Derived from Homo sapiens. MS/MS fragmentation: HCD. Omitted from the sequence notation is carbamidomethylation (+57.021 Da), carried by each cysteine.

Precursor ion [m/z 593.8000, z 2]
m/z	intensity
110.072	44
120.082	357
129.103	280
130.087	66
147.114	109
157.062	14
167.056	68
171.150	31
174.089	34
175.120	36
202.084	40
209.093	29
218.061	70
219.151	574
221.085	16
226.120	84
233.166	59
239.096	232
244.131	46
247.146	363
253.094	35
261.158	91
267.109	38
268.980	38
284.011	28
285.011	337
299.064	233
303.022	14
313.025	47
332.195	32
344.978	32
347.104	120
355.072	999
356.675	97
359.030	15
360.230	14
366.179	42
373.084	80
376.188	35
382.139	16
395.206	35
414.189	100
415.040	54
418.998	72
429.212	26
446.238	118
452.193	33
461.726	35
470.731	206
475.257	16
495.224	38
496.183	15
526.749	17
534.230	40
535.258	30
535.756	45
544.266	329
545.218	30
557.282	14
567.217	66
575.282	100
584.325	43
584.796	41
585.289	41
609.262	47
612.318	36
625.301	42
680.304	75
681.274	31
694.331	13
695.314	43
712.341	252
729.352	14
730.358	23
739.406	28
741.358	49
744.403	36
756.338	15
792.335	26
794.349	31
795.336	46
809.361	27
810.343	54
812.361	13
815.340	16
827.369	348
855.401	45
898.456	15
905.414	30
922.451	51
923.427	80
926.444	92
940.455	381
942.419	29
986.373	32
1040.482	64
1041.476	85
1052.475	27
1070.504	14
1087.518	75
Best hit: VFLDHENANK
Chance of being right: 0.99
PTMs: none
Theoretical neutral mass: 1185.5778 Da
Error: +6.4 ppm
Backbone bonds with an ion: 9 of 9
Source protein: Coagulation factor IX (F9, P00740)
Neutral mass: 1185.585 Da
Order not shown by the fragments: none
Matched peaks: 147.114 y(1) +K, 261.158 y(2) +N, 332.195 y(3) +A, 446.238 y(4) +N, 575.282 y(5) +E, 712.341 y(6) +H, 356.675 y(6)++, 827.369 y(7) +D, 414.189 y(7)++, 940.455 y(8) +L, 470.731 y(8)++, 1087.518 y(9) +F, 544.266 y(9)++, 247.146 b(2) +VF, 360.230 b(3) +L, 475.257 b(4) +D, 612.318 b(5) +H, 741.358 b(6) +E, 855.401 b(7) +N, 926.444 b(8) +A, 1040.482 b(9) +N, 129.103 y(1)-H2O, 130.087 y(1)-NH3, 244.131 y(2)-NH3, 429.212 y(4)-NH3, 694.331 y(6)-H2O, 695.314 y(6)-NH3, 809.361 y(7)-H2O, 810.343 y(7)-NH3, 922.451 y(8)-H2O, 923.427 y(8)-NH3, 461.726 y(8)-H2O++, 1070.504 y(9)-NH3, 535.258 y(9)-H2O++, 535.756 y(9)-NH3++, 219.151 a(2), 584.325 a(5), 584.796 precursor-H2O++, 585.289 precursor-NH3++, 253.094 internal DH, 267.109 internal HE, 366.179 internal LDH, 376.188 internal FLD, 382.139 internal DHE, 452.193 internal HENA, 495.224 internal LDHE, 496.183 internal DHEN, 110.072 imm H, 120.082 imm F